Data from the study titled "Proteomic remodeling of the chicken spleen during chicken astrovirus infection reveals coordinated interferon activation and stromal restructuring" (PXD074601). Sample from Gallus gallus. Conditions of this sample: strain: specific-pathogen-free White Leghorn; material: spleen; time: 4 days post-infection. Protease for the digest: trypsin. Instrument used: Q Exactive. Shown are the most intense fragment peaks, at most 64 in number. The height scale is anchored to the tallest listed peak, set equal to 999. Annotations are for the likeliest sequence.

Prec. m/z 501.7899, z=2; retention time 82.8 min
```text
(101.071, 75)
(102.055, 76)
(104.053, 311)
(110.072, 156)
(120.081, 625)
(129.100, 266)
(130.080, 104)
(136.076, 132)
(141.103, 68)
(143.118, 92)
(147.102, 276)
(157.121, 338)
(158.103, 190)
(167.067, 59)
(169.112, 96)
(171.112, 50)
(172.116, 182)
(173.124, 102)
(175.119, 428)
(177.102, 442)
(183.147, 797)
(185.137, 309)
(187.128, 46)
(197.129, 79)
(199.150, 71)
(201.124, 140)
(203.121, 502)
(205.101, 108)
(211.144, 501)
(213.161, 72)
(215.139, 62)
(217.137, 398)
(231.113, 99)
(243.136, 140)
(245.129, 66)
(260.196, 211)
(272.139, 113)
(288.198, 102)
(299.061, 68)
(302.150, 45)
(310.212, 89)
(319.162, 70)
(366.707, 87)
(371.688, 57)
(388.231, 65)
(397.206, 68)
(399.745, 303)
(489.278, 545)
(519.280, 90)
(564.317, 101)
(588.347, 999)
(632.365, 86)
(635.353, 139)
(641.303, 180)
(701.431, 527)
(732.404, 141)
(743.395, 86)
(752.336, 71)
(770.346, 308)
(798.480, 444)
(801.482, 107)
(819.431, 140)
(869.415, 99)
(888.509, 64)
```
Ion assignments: 120.08 Imm-F; 175.12 y1+; 177.10 a2+; 272.14 y2-NH3+; 302.15 b3+; 310.21 int(PLV); 388.23 y3+; 399.75 y7++; 489.28 y4+; 588.35 y5+; 701.43 y6+; 798.48 y7+
Candidates:
1. GFPLVTVNR (prob. 99%)
Modifications: none | Elemental formula: C46H75N13O12 | Mass error: -0.6 ppm | Explained intensity: 36% | Bonds covered: 6 of 8 | Precursor neutral mass: 1001.565 Da | Residues whose order the peaks leave open: G1-F2, V7-N8
Probable co-eluting peptide: ALSPAFELR, charge 2, m/z 502.28; its peaks: 564.32 y4+; 635.35 y5+; 732.40 y6+; 819.43 y7+